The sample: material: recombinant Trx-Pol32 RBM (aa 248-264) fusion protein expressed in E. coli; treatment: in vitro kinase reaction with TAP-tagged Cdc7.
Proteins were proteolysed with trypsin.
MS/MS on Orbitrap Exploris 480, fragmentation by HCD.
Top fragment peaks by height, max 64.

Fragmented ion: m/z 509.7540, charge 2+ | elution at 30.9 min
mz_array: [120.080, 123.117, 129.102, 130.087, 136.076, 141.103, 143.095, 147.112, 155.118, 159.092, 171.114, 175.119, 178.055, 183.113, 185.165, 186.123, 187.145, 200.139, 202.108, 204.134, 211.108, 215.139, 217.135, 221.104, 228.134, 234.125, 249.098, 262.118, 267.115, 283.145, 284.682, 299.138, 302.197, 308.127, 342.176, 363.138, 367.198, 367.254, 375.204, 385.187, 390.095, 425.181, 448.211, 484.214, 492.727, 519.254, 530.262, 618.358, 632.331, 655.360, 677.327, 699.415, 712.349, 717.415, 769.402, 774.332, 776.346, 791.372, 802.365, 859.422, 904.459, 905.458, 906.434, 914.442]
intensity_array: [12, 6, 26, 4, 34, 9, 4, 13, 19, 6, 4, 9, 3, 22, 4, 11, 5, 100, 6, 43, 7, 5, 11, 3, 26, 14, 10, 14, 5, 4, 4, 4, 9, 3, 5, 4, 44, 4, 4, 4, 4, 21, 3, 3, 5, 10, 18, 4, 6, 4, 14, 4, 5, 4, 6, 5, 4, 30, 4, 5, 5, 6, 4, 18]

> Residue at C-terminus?
K = lysine.

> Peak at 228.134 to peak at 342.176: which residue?
Taking the difference yields 114.042, in agreement with asparagine (N), residue mass 114.043.

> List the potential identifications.
NLNFYYGK - 0.99

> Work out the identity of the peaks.
imm. F	120.080
y1-H2O	129.102
y1-NH3	130.087
imm. Y	136.076
y1	147.112
y2-H2O	186.123
a2	200.139
y2	204.134
b2-NH3	211.108
b2	228.134
int NF-CO	234.125
int NF	262.118
b3	342.176
y3	367.198
int LNF	375.204
int NFY	425.181
y4	530.262
y5	677.327
y6	791.372
y7	904.459
y7 M+1	905.458

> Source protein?
Phosphate import ATP-binding protein PstB (pstB, P0AAH2, Escherichia coli), residues 15 to 22.

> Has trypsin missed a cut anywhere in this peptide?
No.

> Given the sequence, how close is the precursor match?
Calculated m/z: 509.7533; error: +1.4 ppm.